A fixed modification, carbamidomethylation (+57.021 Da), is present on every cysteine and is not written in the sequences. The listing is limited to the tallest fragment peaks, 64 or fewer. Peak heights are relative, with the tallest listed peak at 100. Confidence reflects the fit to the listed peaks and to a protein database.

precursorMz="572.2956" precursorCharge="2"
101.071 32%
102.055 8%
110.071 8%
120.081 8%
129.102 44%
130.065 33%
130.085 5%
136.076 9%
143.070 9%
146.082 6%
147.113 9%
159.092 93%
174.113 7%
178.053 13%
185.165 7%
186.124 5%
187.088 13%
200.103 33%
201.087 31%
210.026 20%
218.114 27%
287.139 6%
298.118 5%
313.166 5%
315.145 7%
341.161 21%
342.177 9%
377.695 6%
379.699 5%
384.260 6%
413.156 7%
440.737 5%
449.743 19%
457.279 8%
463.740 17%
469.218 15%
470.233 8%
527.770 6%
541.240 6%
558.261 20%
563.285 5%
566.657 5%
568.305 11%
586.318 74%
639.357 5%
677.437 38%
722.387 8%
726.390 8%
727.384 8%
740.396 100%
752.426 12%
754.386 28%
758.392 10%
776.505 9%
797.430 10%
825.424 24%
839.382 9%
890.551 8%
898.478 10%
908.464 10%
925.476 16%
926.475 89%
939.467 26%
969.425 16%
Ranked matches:
* KGLSAEPGWQA: 99%
PTMs: none | Molecular formula: C51H78N14O16 | Monoisotopic mass: 1142.5720 Da | Explained intensity: 56% | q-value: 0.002 | Protein match: Chromogranin-A (CHGA, P10645) | Species: Homo sapiens | Residues whose order the peaks leave open: K1-G2, L3-A5, P7-G8
Peak annotations: 740.40 b8 | 159.09 Imm-W | 926.48 b9 | 586.32 b6 | 200.10 y2-H2O | 101.07 Imm-Q | 201.09 y2-NH3 | 218.11 y2 | 341.16 int PGW | 558.26 y5 | 463.74 b9^2+ | 469.22 int PGWQ | 568.31 b6-H2O | 898.48 a9 | 908.46 b9-H2O | 722.39 b8-H2O | 457.28 b5 | 102.06 Imm-E | 315.15 int WQ | 527.77 b10^2+ | 541.24 y5-NH3 | 563.29 p-H2O^2+ | 186.12 b2

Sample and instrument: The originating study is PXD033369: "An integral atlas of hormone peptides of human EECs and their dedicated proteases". The analysed material came from Homo sapiens. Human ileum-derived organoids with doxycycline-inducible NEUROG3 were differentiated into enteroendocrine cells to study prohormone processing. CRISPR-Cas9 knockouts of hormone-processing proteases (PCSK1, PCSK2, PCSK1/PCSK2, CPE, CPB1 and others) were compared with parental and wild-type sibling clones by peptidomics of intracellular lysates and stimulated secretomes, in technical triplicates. Conditions of this sample: genotype: wild type. Undigested sample; no protease applied. Tandem mass spectra were obtained on Orbitrap Exploris 480.